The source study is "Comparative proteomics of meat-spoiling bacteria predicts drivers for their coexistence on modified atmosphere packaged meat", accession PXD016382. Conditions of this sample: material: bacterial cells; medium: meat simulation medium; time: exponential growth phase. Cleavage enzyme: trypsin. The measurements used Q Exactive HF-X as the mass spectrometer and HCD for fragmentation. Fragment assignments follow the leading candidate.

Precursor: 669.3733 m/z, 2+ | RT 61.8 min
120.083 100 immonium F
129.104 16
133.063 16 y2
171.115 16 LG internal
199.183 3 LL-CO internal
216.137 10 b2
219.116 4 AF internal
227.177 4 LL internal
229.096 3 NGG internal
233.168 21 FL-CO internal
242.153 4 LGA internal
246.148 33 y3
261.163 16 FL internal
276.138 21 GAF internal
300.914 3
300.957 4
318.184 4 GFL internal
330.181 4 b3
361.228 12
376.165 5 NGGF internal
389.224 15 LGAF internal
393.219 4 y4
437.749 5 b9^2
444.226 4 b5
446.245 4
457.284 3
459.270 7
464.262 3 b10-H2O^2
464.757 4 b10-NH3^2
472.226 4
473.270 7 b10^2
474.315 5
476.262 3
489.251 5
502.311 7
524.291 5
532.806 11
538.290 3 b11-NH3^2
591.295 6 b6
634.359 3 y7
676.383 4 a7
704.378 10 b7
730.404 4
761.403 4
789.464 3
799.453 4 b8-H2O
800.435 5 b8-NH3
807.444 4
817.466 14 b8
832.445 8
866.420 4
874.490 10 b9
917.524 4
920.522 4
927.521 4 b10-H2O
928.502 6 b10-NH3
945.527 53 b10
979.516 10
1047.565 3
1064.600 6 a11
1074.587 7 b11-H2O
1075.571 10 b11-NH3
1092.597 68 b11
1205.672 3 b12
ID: SKNGGFLLGAFIGG
Match probability: 0.99
Modified residues: none; Monoisotopic mass: 1336.7139 Da; Mass error: +13.5 ppm; Explained intensity: 79%; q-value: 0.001; Protein match: YtxH domain-containing protein (RAK27_06805, A0AAW9K207); Taxon: Carnobacterium maltaromaticum; Neutral mass: 1336.732 Da; Peptide ends: one end was not made by the enzyme; Residues whose order the peaks leave open: S1-K2